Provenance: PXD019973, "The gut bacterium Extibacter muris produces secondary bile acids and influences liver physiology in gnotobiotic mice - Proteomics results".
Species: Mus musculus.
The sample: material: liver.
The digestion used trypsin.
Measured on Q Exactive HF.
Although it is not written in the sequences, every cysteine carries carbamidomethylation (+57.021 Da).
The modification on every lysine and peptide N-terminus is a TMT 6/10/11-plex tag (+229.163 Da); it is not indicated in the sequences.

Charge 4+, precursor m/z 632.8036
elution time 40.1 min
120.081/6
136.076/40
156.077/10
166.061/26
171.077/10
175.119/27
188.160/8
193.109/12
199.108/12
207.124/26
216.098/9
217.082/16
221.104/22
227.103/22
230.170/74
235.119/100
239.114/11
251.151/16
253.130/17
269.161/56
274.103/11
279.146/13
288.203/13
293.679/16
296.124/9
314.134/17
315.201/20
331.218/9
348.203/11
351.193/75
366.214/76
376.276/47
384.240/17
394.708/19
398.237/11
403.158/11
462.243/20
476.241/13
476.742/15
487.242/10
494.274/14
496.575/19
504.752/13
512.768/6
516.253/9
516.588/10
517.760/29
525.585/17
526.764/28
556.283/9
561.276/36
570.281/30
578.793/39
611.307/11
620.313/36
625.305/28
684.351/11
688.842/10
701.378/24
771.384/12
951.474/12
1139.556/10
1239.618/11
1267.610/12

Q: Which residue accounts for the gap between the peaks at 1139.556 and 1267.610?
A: The residue mass of glutamine (Q) is 128.059, which matches the gap of 128.054.

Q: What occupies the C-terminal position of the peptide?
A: L/I = leucine or isoleucine.

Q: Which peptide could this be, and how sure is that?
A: RAEDSYTSQHTSPESEGAPHL (prob. 0.99)

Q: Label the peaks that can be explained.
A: 366.21 (y(3)), 351.19 (b(4)²⁺), 230.17 (whole tag), 269.16 (y(2)), 136.08 (imm Y), 561.28 (b(8)-H2O²⁺), 570.28 (b(8)²⁺), 517.76 (b(7)-H2O²⁺), 625.31 (b(9)-H2O²⁺), 526.76 (b(7)²⁺), 701.38 (b(4)), 394.71 (b(5)²⁺), 314.13 (SPE internal), 293.68 (b(3)²⁺), 251.15 (y(2)-H2O), 476.74 (b(6)²⁺ 13C), 494.27 (y(5)), 476.24 (b(6)²⁺), 1267.61 (b(9)), 951.47 (b(6)), 771.38 (b(5)-NH3), 684.35 (b(4)-NH3), 274.10 (SEG internal), 348.20 (y(3)-H2O), 1239.62 (a(9)), 1139.56 (b(8)), 296.12 (SPE-H2O internal)

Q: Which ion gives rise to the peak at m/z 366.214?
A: m/z 366.214 is y(3): the last 3 residues (PHL), charge 1+.

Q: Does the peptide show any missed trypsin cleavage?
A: It contains 1, located after R1.

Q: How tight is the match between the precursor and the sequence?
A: The calculated m/z is 632.8017, so the error is +3.0 ppm.

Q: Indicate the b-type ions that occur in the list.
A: b3, b4, b5, b6, b7, b8 and b9.